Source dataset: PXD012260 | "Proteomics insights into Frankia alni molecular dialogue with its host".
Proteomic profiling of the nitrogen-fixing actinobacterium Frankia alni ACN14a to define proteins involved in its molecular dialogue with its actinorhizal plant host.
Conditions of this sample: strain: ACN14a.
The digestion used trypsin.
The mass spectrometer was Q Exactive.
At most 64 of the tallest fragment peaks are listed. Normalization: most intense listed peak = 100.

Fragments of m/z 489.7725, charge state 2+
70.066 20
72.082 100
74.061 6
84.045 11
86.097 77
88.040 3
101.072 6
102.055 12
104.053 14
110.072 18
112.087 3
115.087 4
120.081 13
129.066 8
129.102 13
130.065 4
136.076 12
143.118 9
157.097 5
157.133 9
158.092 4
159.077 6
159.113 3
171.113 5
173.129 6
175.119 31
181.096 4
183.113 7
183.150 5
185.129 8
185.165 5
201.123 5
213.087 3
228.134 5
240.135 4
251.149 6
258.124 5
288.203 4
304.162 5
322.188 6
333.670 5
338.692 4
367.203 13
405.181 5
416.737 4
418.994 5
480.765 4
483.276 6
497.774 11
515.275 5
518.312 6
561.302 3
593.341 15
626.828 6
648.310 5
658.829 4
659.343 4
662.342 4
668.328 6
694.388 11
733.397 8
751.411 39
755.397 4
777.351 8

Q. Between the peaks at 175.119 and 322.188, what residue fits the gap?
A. A difference of 147.069 is observed; it matches phenylalanine (F), residue mass 147.068.

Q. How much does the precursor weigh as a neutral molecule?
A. By the relation M = (m/z − 1.00728) × 2, M is 977.530 Da.

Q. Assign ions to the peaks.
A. 72.082 [imm V], 74.061 [imm T], 86.097 [imm L/I], 101.072 [a2], 112.087 [imm R-NH3], 120.081 [imm F], 129.066 [b2], 129.102 [GV-CO internal], 157.097 [GV internal], 158.092 [y1-NH3], 159.077 [GT internal], 175.119 [y1], 228.134 [b3], 322.188 [y2], 338.692 [y6-H2O²⁺], 367.203 [y7-H2O²⁺], 416.737 [y8-H2O²⁺], 480.765 [p-H2O²⁺], 518.312 [y4-H2O], 593.341 [y5], 694.388 [y6], 733.397 [y7-H2O], 751.411 [y7]

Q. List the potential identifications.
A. AGVGTGTLFR (very strong)

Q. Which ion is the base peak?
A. It is imm V at m/z 72.082: the immonium ion of valine.